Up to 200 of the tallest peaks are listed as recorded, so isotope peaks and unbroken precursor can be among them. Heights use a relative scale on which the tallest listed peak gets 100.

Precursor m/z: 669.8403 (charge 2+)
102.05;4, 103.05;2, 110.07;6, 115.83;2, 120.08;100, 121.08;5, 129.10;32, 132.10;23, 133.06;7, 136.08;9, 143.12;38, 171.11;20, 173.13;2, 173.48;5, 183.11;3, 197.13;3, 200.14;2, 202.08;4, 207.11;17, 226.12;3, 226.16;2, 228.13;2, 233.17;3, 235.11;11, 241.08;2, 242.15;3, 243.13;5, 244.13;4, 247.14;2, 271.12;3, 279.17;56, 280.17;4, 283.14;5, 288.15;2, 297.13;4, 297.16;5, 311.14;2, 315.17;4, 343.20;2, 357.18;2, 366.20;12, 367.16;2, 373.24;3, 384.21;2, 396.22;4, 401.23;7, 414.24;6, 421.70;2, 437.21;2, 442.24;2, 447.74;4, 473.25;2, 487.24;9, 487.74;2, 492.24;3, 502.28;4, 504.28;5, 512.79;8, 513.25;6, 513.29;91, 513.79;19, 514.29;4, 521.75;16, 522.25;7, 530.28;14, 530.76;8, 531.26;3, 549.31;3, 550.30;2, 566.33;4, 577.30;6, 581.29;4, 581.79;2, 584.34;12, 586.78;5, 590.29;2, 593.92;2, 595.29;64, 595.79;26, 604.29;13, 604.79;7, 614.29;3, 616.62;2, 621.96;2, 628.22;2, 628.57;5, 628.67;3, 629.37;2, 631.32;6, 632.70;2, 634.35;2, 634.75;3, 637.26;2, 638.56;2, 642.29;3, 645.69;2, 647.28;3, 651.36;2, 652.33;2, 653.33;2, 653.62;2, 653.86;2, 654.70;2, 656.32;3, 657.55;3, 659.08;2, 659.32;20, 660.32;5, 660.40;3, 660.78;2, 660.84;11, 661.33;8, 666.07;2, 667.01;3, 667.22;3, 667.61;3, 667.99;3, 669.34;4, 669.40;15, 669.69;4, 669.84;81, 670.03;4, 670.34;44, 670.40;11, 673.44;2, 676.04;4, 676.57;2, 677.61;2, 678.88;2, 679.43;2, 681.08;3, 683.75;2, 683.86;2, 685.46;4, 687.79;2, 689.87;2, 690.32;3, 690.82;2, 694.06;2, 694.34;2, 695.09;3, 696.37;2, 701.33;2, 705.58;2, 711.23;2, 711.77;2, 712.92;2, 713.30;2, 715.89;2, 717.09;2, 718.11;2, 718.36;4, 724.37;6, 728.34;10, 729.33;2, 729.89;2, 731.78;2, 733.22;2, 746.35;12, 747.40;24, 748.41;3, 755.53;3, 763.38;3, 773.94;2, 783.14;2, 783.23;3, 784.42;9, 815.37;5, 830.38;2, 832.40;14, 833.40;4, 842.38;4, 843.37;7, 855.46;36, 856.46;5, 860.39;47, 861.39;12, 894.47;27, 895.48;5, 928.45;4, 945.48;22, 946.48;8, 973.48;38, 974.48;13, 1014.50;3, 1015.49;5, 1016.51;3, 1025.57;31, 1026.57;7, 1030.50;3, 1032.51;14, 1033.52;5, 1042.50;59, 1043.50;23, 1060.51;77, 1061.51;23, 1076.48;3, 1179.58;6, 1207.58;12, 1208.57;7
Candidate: RMLEESNLSFL
Posterior probability: 99%
Also possible: none found
Modifications: none
Formula: C58H95N15O19S
Monoisotopic mass: 1337.6649 Da
Error: +0.8 ppm
Explained intensity: 58%
Backbone bonds with an ion: 9 of 10
Protein: Caspase-8 (CASP8, Q14790)
Protein positions: 52-62
Organism: Homo sapiens
Residues whose order the peaks leave open: R1-M2
Ions assigned: 120.08 immonium F | 669.84 precursor^2 | 1060.51 b9 | 595.29 b10-H2O^2 | 1042.50 b9-H2O | 279.17 y2 | 860.39 b7 | 670.34 precursor^2 iso1 | 973.48 b8 | 595.79 b10-H2O^2 iso1 | 1061.51 b9 iso1 | 132.10 y1 | 1043.50 b9-H2O iso1 | 945.48 a8 | 659.32 b5 | 207.11 internal SF-CO | 521.75 b9-H2O^2 | 530.28 b4 | 832.40 a7 | 1032.51 a9 | 604.29 b10^2 | 974.48 b8 iso1 | 861.39 b7 iso1 | 1207.58 b10 | 366.20 y3 | 746.35 b6 | 660.84 precursor-H2O^2 | 235.11 internal SF | 728.34 b6-H2O | 487.24 b8^2 | 530.76 b9^2 | 661.33 precursor-H2O^2 iso1 | 946.48 a8 iso1 | 843.37 b7-NH3 | 401.23 b3 | 604.79 b10^2 iso1 | 1208.57 b10 iso1 | 522.25 b9-H2O^2 iso1 | 631.32 a5 | 1179.58 a10 | 513.25 b4-NH3 | 297.16 internal SNL-H2O | 660.32 b5 iso1 | 121.08 immonium F iso1 | 1033.52 a9 iso1 | 718.36 a6 | 280.17 y2 iso1 | 102.05 immonium E | 315.17 internal SNL | 833.40 a7 iso1 | 842.38 b7-H2O | 202.08 internal SN | 502.28 a4 | 531.26 b9^2 iso1 | 271.12 b2-NH3 | 642.29 b5-NH3 | 373.24 a3 | 487.74 b8^2 iso1 | 421.70 b7-H2O^2 | 288.15 b2 | 200.14 internal NL-CO | 228.13 internal NL | 384.21 b3-NH3

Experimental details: The sample derives from Homo sapiens. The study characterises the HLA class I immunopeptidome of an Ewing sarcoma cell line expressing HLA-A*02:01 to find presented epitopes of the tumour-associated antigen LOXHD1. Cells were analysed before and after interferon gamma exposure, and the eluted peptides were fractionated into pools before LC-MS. Conditions of this sample: run type: fraction series; strain: SK-N-MC expressing HLA-A*02:01; material: cells; health: Ewing sarcoma; treatment: interferon gamma; dose: 100 IU/mL; time: 24 h; extract: HLA class I peptides (bb7.2 immunoprecipitation); fraction: 9. Enzyme: none (no digestion step). Precursors were fragmented using HCD; instrument: Orbitrap Fusion.